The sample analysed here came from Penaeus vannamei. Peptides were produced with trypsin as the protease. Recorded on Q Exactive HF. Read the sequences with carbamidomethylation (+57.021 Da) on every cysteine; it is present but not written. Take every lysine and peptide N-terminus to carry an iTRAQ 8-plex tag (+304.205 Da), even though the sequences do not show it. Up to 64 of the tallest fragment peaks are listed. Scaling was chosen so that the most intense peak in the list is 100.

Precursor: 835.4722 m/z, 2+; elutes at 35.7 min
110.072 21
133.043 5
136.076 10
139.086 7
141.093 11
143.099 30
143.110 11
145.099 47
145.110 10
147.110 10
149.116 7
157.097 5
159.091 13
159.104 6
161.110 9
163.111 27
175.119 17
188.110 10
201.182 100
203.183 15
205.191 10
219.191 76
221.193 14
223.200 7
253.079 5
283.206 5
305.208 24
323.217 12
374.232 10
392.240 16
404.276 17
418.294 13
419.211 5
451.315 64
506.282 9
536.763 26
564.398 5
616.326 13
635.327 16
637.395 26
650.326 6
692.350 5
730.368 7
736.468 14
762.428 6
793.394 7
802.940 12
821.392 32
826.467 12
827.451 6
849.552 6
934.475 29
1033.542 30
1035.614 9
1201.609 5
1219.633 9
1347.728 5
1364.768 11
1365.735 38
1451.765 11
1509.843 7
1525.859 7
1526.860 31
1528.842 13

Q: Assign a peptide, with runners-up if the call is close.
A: {"SQDGELERK": "99%"}

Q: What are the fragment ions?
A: [(392.240, "b1"), (451.315, "y1"), (635.327, "b3"), (692.350, "b4"), (736.468, "y3"), (793.394, "a5"), (821.392, "b5"), (826.467, "p-H2O 2+"), (849.552, "y4"), (934.475, "b6"), (1035.614, "y6"), (1201.609, "b8-H2O"), (1219.633, "b8")]

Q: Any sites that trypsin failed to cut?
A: Yes, 1; the enzyme did not cut after R8.